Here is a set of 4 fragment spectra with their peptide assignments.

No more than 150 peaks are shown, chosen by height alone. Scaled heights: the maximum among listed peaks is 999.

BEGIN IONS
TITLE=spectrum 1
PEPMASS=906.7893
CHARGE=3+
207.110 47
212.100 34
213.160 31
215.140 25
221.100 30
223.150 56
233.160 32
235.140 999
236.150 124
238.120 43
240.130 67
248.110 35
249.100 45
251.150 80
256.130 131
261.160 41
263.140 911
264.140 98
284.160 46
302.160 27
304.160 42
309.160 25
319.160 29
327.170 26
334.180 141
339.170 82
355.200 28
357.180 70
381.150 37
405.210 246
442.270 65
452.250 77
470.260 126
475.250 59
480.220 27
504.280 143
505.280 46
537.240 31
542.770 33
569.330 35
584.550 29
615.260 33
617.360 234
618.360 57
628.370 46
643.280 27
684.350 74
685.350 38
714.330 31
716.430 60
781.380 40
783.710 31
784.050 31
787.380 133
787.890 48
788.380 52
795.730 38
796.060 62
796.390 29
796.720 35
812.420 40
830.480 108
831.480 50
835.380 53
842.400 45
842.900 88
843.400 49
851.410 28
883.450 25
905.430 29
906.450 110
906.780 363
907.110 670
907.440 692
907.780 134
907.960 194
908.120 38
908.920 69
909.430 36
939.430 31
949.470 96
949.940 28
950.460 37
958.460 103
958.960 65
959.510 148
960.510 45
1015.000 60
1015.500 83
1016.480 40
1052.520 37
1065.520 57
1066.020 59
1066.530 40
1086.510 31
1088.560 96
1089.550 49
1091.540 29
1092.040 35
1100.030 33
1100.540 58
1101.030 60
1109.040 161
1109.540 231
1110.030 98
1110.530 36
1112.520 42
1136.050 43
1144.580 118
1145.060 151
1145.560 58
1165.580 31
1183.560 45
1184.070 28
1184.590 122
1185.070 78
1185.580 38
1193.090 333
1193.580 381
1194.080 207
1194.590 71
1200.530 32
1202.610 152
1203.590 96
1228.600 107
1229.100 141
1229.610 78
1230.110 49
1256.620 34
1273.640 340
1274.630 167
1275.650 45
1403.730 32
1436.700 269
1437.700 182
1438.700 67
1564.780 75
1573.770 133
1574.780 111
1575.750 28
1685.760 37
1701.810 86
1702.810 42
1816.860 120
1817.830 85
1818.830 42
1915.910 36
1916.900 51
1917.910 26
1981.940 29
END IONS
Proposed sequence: VYAPASTLVDQHYANEENVLVTER (very strong, 99%)
Explained intensity: 68%
Fragment ions: 213.160 [LV internal], 215.140 [TL internal], 235.140 [a(2)], 238.120 [PAS-H2O internal], 256.130 [PAS internal], 263.140 [b(2)], 304.160 [y(2)], 334.180 [b(3)], 381.150 [DQH internal], 405.210 [y(3)], 470.260 [PASTL internal], 480.220 [VDQH internal], 504.280 [y(4)], 505.280 [y(4) M+1], 569.330 [PASTLV internal], 617.360 [y(5)], 618.360 [y(5) M+1], 716.430 [y(6)], 787.380 [y(13) 2+], 795.730 [y(21) 3+], 796.060 [y(21) 3+ M+1], 796.390 [y(21) 3+ M+2], 796.720 [y(21) 3+ M+3], 830.480 [y(7)], 831.480 [y(7) M+1], 842.400 [y(14)-H2O 2+], 842.900 [y(14)-NH3 2+], 843.400 [y(14)-NH3 2+ M+1], 851.410 [y(14) 2+], 906.780 [precursor 3+], 907.110 [precursor 3+ M+1], 907.440 [precursor 3+ M+2], 907.780 [precursor 3+ M+3], 908.920 [y(15) 2+], 949.470 [y(16)-H2O 2+], 949.940 [y(16)-NH3 2+], 958.460 [y(16) 2+], 958.960 [y(16) 2+ M+1], 959.510 [y(8)], 960.510 [y(8) M+1], 1015.000 [y(17) 2+], 1015.500 [y(17) 2+ M+1], 1065.520 [y(18) 2+], 1066.020 [y(18) 2+ M+1], 1066.530 [y(18) 2+ M+2], 1088.560 [y(9)], 1100.030 [y(19)-H2O 2+], 1100.540 [y(19)-NH3 2+], 1109.040 [y(19) 2+], 1109.540 [y(19) 2+ M+1], 1136.050 [y(20)-NH3 2+], 1144.580 [y(20) 2+], 1184.590 [y(10)-H2O], 1193.090 [y(21) 2+], 1202.610 [y(10)], 1228.600 [y(22) 2+], 1229.100 [y(22) 2+ M+1], 1229.610 [y(22) 2+ M+2], 1230.110 [y(22) 2+ M+3], 1256.620 [y(11)-NH3], 1273.640 [y(11)], 1436.700 [y(12)], 1437.700 [y(12) M+1], 1438.700 [y(12) M+2], 1573.770 [y(13)], 1574.780 [y(13) M+1], 1701.810 [y(14)], 1702.810 [y(14) M+1], 1816.860 [y(15)], 1915.910 [y(16)], 1916.900 [y(16) M+1], 1917.910 [y(16) M+2]

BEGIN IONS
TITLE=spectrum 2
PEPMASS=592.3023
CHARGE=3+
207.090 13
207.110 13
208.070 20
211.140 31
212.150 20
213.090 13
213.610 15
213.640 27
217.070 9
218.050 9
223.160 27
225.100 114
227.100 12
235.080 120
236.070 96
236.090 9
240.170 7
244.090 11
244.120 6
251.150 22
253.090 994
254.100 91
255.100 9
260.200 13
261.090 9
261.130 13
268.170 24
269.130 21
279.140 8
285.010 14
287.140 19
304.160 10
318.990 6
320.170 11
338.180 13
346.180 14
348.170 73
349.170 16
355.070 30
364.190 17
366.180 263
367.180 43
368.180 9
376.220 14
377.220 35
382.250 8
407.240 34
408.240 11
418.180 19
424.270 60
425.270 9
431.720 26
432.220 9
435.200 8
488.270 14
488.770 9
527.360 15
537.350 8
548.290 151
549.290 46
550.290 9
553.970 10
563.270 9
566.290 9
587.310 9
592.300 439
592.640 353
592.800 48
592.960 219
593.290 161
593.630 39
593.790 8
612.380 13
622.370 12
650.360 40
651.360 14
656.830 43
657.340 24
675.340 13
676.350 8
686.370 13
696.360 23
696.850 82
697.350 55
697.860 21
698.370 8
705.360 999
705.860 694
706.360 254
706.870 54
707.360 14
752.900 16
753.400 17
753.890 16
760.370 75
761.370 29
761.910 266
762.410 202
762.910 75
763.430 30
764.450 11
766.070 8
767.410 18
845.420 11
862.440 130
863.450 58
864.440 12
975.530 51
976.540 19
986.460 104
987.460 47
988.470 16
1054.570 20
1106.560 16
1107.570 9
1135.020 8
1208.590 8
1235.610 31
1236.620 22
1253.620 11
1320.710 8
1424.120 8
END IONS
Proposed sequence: DHLPGLRPEPDIMER (strong, 90%)
Explained intensity: 75%; Protein match: Pipecolic acid and sarcosine oxidase (Pipox, F7EUG0); Species: Rattus norvegicus
Fragment ions: 225.100 [a(2)], 235.080 [b(2)-H2O], 251.150 [HL internal], 253.090 [b(2)], 261.090 [ME internal], 287.140 [y(2)-NH3], 304.160 [y(2)], 338.180 [a(3)], 348.170 [b(3)-H2O], 349.170 [b(3)-H2O M+1], 366.180 [b(3)], 367.180 [b(3) M+1], 368.180 [b(3) M+2], 418.180 [y(3)-NH3], 424.270 [PGLR internal], 425.270 [PGLR internal M+1], 435.200 [y(3)], 548.290 [y(4)], 549.290 [y(4) M+1], 550.290 [y(4) M+2], 563.270 [y(9)-NH3 2+], 592.300 [precursor 3+], 592.640 [precursor 3+ M+1], 650.360 [PGLRPE internal], 651.360 [PGLRPE internal M+1], 656.830 [y(11) 2+], 696.360 [y(12)-H2O 2+], 696.850 [y(12)-NH3 2+], 697.350 [y(12)-NH3 2+ M+1], 705.360 [y(12) 2+], 705.860 [y(12) 2+ M+1], 706.360 [y(12) 2+ M+2], 752.900 [y(13)-H2O 2+], 753.400 [y(13)-NH3 2+], 760.370 [y(6)], 761.370 [y(6) M+1], 761.910 [y(13) 2+], 762.410 [y(13) 2+ M+1], 762.910 [y(13) 2+ M+2], 986.460 [y(8)], 987.460 [y(8) M+1], 988.470 [y(8) M+2]

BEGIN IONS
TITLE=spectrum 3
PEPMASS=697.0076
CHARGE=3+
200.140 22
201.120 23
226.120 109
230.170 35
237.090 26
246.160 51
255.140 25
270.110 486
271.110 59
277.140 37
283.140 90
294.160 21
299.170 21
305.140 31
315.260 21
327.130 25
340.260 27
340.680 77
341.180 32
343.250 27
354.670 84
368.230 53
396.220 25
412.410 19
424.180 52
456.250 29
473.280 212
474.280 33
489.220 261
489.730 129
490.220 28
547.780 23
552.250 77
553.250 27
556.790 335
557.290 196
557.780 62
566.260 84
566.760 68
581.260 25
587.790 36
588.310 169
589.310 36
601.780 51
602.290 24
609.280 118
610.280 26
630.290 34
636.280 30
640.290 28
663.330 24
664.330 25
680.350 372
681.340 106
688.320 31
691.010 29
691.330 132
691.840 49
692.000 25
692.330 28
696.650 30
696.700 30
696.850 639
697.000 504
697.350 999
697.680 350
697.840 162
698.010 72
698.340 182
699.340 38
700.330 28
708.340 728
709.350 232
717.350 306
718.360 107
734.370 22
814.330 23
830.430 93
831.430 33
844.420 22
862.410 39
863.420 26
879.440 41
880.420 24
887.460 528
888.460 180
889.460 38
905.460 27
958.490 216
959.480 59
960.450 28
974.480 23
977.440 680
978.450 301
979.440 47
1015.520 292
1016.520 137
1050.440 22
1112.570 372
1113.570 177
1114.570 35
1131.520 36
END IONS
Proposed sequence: HREEGVPGDPGAGLEDNLAR (very strong, 99%)
Explained intensity: 68%
Fragment ions: 226.120 [PGA internal], 246.160 [y(2)], 270.110 [PGD internal], 277.140 [b(2)-NH3], 283.140 [PGAG internal], 299.170 [NLA internal], 305.140 [b(5) 2+], 327.130 [GDPG internal], 354.670 [b(6) 2+], 396.220 [PGAGL internal], 424.180 [PGDPG internal], 456.250 [y(4)-NH3], 473.280 [y(4)], 474.280 [y(4) M+1], 489.220 [b(9) 2+], 547.780 [y(11)-H2O 2+], 552.250 [b(4)], 553.250 [b(4) M+1], 556.790 [y(11) 2+], 557.290 [y(11) 2+ M+1], 566.260 [b(11) 2+], 566.760 [b(11) 2+ M+1], 588.310 [y(5)], 589.310 [y(5) M+1], 601.780 [b(12) 2+], 609.280 [b(5)], 610.280 [b(5) M+1], 630.290 [b(13) 2+], 680.350 [a(6)], 691.010 [precursor-H2O 3+], 691.330 [y(14) 2+], 697.000 [precursor 3+], 700.330 [y(6)-NH3], 708.340 [b(6)], 709.350 [b(6) M+1], 717.350 [y(6)], 718.360 [y(6) M+1], 830.430 [y(7)], 831.430 [y(7) M+1], 844.420 [b(8)-H2O], 862.410 [b(8)], 863.420 [b(8) M+1], 887.460 [y(8)], 888.460 [y(8) M+1], 889.460 [y(8) M+2], 958.490 [y(9)], 977.440 [b(9)], 978.450 [b(9) M+1], 1015.520 [y(10)], 1016.520 [y(10) M+1], 1112.570 [y(11)], 1113.570 [y(11) M+1], 1114.570 [y(11) M+2], 1131.520 [b(11)]

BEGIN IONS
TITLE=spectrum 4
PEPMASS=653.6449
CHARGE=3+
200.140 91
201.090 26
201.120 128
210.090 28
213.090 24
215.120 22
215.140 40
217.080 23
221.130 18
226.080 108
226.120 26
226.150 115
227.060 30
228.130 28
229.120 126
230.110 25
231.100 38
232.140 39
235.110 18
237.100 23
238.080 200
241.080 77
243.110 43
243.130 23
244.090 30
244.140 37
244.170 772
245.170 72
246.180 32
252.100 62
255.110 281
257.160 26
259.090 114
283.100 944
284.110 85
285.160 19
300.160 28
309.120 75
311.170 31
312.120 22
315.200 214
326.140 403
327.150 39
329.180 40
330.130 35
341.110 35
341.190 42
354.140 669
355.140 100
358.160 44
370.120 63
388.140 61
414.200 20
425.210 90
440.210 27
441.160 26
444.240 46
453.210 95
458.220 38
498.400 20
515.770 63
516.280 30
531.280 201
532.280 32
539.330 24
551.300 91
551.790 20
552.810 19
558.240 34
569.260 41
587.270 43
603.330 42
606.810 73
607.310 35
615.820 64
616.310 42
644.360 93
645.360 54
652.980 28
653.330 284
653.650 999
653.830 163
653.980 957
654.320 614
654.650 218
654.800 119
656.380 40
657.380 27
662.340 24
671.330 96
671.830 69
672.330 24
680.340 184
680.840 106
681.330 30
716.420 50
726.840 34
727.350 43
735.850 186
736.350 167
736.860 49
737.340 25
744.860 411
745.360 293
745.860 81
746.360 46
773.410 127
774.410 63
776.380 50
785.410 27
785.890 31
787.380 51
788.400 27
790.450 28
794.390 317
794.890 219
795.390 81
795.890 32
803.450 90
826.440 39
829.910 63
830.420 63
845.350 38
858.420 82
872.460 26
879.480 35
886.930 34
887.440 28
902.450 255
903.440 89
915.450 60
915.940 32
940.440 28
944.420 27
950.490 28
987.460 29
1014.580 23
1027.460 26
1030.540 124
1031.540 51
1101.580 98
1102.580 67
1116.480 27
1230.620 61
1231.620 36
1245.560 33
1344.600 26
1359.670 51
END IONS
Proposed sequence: EGGGAVEEEAKEEISEAPK (very strong, 99%)
Explained intensity: 51%; Protein match: SWI/SNF related, matrix associated, actin dependent regulator of chromatin, subfamily c, member 2 (Smarcc2, D4A510); Species: Rattus norvegicus
Fragment ions: 200.140 [AK internal], 217.080 [SE internal], 226.080 [b(3)-H2O], 229.120 [VE internal], 243.110 [GGGA internal], 244.090 [b(3)], 244.170 [y(2)], 283.100 [b(4)-H2O], 311.170 [EAK-H2O internal], 312.120 [EEA-H2O internal], 315.200 [y(3)], 329.180 [EAK internal], 330.130 [EEA internal], 354.140 [b(5)-H2O], 355.140 [b(5)-H2O M+1], 358.160 [VEE internal], 444.240 [y(4)], 453.210 [b(6)-H2O], 515.770 [y(9) 2+], 531.280 [y(5)], 532.280 [y(5) M+1], 551.300 [y(10) 2+], 606.810 [y(11)-H2O 2+], 607.310 [y(11)-H2O 2+ M+1], 615.820 [y(11) 2+], 644.360 [y(6)], 645.360 [y(6) M+1], 671.330 [y(12)-H2O 2+], 671.830 [y(12)-H2O 2+ M+1], 672.330 [y(12)-H2O 2+ M+2], 680.340 [y(12) 2+], 680.840 [y(12) 2+ M+1], 735.850 [y(13)-H2O 2+], 736.350 [y(13)-H2O 2+ M+1], 744.860 [y(13) 2+], 745.360 [y(13) 2+ M+1], 745.860 [y(13) 2+ M+2], 746.360 [y(13) 2+ M+3], 773.410 [y(7)], 774.410 [y(7) M+1], 785.890 [y(14)-NH3 2+], 794.390 [y(14) 2+], 794.890 [y(14) 2+ M+1], 795.390 [y(14) 2+ M+2], 795.890 [y(14) 2+ M+3], 829.910 [y(15) 2+], 858.420 [y(16) 2+], 886.930 [y(17) 2+], 902.450 [y(8)], 915.450 [y(18) 2+], 1030.540 [y(9)], 1031.540 [y(9) M+1], 1101.580 [y(10)], 1102.580 [y(10) M+1], 1230.620 [y(11)], 1231.620 [y(11) M+1], 1359.670 [y(12)]

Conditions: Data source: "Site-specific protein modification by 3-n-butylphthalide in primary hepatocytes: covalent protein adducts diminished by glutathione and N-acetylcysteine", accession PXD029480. The sample is from Rattus norvegicus. For digestion, trypsin was used. Analysis was carried out on Q Exactive HF-X.